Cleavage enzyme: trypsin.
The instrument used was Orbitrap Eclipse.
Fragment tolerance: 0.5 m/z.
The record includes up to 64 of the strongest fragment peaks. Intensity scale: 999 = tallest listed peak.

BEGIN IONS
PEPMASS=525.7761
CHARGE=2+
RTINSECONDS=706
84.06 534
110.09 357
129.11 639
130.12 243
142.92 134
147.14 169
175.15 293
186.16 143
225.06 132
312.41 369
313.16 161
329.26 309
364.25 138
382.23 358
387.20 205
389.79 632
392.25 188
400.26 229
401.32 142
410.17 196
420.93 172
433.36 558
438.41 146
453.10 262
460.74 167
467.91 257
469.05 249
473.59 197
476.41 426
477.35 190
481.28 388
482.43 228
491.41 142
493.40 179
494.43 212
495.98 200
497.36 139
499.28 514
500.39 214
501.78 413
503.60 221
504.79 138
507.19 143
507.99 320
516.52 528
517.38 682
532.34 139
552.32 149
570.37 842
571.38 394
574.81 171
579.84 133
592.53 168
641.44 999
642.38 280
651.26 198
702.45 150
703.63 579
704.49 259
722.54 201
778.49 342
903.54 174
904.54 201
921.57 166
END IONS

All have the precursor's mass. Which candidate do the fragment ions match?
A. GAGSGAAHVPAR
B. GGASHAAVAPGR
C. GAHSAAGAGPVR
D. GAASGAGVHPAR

Pick B, GGASHAAVAPGR.

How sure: very strong, 99%
Annotated peaks: y7 641.44, y6 570.37, y8 2+ 389.79, y9 2+ 433.36, prec-H2O 2+ 516.52, y5 499.28, y6 iso1 571.38, b6 481.28, y4-H2O or a5 382.23, immonium H 110.09, y8 778.49, y3 329.26, y1 175.15, y7 iso1 642.38, y4 400.26, y5 iso1 500.39, b9 722.54, b8 651.26, b5 410.17, b5-H2O 392.25, b7 552.32, b3 186.16, y11 2+ 497.36